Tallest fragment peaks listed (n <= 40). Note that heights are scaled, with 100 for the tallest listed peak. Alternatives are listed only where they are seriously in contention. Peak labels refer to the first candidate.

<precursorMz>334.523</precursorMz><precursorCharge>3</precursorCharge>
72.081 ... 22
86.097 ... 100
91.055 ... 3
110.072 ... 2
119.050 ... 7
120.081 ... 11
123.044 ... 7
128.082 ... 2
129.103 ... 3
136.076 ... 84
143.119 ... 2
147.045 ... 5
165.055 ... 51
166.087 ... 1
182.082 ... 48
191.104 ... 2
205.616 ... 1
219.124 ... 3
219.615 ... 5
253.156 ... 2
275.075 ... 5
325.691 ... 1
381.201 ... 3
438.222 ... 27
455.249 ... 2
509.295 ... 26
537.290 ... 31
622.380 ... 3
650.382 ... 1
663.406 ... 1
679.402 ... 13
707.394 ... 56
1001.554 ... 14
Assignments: 72.081 [imm V]; 86.097 [imm L/I]; 110.072 [imm H]; 136.076 [imm Y]; 182.082 [y1+]; 191.104 [b3++]; 219.615 [b4++]; 325.691 [b6++]; 381.201 [b3+]; 438.222 [b4+]; 509.295 [a5+]; 537.290 [b5+]; 622.380 [a6+]; 650.382 [b6+]; 679.402 [a7+]; 707.394 [b7+]; 1001.554 [p+]
Interpretation: RSHGVLGLY
How sure: 0.99
PTMs: none | Calculated mass: 1000.5454 Da | Matched intensity: 81% | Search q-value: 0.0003 | Protein: Tricarboxylate transport protein, mitochondrial (SLC25A1, P53007) | Location: 76-84

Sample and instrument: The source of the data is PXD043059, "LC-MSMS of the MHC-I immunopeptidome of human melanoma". The sample comes from Homo sapiens. Conditions of this sample: extract: MHC class I immunoprecipitated peptides. Take into account that no protease digestion was applied to these peptides. MS used: orbitrap.